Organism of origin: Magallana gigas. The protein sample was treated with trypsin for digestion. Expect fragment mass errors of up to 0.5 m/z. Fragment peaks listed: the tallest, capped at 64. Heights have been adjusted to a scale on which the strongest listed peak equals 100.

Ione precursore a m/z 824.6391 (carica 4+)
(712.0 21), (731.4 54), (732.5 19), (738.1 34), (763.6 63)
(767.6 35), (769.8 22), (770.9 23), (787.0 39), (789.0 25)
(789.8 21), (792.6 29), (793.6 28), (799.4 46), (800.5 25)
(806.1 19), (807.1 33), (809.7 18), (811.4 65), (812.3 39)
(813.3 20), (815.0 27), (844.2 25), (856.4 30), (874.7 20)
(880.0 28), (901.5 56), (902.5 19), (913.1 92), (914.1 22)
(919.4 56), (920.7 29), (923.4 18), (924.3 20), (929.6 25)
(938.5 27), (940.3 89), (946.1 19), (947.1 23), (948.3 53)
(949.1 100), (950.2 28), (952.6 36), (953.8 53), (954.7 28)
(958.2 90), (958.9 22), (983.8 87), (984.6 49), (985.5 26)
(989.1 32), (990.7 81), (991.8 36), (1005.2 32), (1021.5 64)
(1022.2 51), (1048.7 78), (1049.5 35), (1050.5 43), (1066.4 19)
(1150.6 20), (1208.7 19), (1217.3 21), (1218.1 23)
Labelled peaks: 731.4 -> y7 | 919.4 -> y9 | 990.7 -> y10 | 989.1 -> b17++ | 732.5 -> y7 isotope | 991.8 -> y10 isotope
Assignment: EAESC[+57.0215]DC[+57.0215]IQGFQLTHSLGGGTGAGMGTLLISK (60%)